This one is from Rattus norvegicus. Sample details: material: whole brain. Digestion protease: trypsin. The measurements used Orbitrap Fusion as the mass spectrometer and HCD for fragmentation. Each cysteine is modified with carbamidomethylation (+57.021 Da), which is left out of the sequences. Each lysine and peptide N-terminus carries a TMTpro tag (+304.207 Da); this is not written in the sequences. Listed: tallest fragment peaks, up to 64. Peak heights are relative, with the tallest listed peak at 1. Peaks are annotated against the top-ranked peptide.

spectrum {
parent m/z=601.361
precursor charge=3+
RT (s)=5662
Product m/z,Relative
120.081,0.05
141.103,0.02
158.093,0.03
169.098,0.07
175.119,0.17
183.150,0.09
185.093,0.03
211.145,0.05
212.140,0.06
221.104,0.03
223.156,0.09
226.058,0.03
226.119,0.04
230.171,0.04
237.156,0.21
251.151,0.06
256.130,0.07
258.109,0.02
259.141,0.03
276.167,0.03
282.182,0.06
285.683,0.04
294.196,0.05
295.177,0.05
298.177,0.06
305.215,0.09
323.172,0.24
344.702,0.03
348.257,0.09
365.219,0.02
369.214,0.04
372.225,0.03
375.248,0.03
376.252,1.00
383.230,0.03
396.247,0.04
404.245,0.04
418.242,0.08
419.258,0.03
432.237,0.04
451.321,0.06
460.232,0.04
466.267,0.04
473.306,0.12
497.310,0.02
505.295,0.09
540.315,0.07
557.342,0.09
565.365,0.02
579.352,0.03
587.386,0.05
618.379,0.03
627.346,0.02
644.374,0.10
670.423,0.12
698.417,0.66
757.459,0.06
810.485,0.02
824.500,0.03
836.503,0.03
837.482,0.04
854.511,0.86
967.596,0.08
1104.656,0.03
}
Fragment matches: 141.10 is internal PA-CO, 158.09 is y1-NH3, 169.10 is internal PA, 175.12 is y1, 183.15 is internal LP-CO, 185.09 is internal SP, 211.15 is internal LP, 223.16 is internal HL-CO, 226.12 is internal PQ, 251.15 is internal HL, 256.13 is internal SPA, 259.14 is y2-NH3, 276.17 is y2, 282.18 is internal PAL, 298.18 is internal PLS, 305.22 is intact tag, 323.17 is internal PPQ, 348.26 is a1, 369.21 is internal LSPA, 372.23 is y3-NH3, 376.25 is b1, 383.23 is internal PALT, 418.24 is b5++, 460.23 is internal PPQH, 466.27 is b6-NH3++, 473.31 is b2, 540.32 is y5-NH3, 557.34 is y5, 579.35 is internal PLSPAL, 627.35 is y6-NH3, 644.37 is y6, 670.42 is a4, 698.42 is b4, 757.46 is y7, 836.50 is y8-H2O, 837.48 is y8-NH3, 854.51 is y8, 967.60 is y9, 1104.66 is y10
Likeliest peptide: APPQHLPLSPALTR (prob. 99%)
Chemical formula: C76[13C]7H137N21[15N]2O21 | Monoisotopic mass: 1801.0535 Da | Protein match: Neuronal acetylcholine receptor subunit alpha-4 (Chrna4, P09483) | Position in protein: 557-570 | Organism: Rattus norvegicus